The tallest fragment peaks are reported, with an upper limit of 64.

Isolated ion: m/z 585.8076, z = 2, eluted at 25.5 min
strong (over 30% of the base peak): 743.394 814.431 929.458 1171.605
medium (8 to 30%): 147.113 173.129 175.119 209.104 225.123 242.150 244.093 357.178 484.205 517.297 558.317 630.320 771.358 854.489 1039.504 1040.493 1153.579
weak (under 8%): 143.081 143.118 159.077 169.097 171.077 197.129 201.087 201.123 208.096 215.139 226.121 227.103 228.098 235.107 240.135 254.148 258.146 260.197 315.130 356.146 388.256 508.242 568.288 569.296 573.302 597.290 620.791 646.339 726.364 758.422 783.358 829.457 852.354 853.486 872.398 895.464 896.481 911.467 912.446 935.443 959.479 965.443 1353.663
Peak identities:
147.113: y1
260.197: y2
388.256: y3
517.297: y4
646.339: y5
743.394: y6
814.431: y7
929.458: y8
242.150: b2
357.178: b3
783.358: b7
726.364: y6-NH3
1039.504: y9-H2O
1040.493: y9-NH3
225.123: b2-NH3
508.242: b5-NH3
169.097: int(AP)
227.103: int(PE)
244.093: int(QD)
315.130: int(QDA)
356.146: int(PEE)
484.205: int(PEEQ)
597.290: int(PEEQL)
Proposed peptide: LQDAPEEQLK, probability 0.90
Monoisotopic mass: 1169.5928 Da; Mass error: +6.7 ppm; Intensity explained: 51%; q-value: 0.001; Residues the ladder does not order: L1-Q2

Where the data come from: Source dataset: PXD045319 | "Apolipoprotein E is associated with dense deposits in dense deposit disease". The sample analysed here came from Homo sapiens. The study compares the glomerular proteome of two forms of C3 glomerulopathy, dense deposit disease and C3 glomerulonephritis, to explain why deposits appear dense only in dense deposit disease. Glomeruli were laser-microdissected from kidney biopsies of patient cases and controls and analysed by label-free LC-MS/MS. FFPE kidney sections; glomeruli laser-microdissected, heat-extracted in Tris/zwittergent, reduced (TCEP), alkylated, trypsin/LysC digested; nanoLC C18 80-min gradient, DDA on Orbitrap Exploris 480 or Q Exactive HF. Recorded for this sample: material: laser-microdissected glomeruli (FFPE kidney biopsy); clinical group: dense deposit disease. enzyme=trypsin.